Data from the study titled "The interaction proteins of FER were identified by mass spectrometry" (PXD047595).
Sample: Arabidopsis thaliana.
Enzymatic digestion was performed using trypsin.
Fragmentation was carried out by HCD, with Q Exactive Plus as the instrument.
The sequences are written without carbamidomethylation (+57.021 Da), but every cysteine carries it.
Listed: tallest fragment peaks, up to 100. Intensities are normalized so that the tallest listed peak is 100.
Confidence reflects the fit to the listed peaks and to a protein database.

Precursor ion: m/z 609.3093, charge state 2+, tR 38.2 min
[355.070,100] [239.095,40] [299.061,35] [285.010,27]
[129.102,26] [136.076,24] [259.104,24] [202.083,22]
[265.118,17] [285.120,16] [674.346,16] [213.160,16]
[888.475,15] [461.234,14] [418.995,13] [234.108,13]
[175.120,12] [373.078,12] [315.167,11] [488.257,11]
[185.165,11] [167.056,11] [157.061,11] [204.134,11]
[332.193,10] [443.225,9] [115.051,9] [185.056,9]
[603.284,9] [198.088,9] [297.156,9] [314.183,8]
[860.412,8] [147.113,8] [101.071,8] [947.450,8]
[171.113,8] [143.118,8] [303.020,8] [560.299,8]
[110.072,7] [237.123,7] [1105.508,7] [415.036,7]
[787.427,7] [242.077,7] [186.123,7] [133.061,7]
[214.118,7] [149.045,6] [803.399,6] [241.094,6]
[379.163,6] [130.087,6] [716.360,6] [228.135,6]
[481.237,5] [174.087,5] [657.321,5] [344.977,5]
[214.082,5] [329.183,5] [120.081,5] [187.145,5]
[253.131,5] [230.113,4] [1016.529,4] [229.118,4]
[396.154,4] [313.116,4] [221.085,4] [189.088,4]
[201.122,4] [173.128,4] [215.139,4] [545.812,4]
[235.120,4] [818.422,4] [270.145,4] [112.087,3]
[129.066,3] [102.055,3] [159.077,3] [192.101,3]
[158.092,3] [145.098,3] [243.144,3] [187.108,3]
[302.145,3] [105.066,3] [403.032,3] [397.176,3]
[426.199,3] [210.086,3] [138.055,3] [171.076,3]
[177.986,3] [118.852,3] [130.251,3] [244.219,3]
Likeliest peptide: SNGATLNVEQGK
Assignment confidence: very strong
PTMs: none
Chemical formula: C49H84N16O20
Monoisotopic mass: 1216.6048 Da
Error: -0.6 ppm
Share of listed intensity explained: 29%
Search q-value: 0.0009
Observed mass: 1216.604 Da
Residues whose order the peaks leave open: S1-N2
Matched peaks:
ion	m/z
Imm-Q	101.071
Imm-E	102.055
y1-H2O	129.102
y1-NH3	130.087
y1	147.113
a2	174.087
b2-NH3	185.056
y2-H2O	186.123
y2-NH3	187.108
b2	202.083
y2	204.134
internal GAT	230.113
b3-H2O	241.094
b3-NH3	242.077
b3	259.104
b4-NH3	313.116
y3-H2O	314.183
y3-NH3	315.167
internal TLN	329.183
y3	332.193
y4-H2O	443.225
y4	461.234
y5	560.299
y6-NH3	657.321
y6	674.346
y7	787.427
y8	888.475
y10	1016.529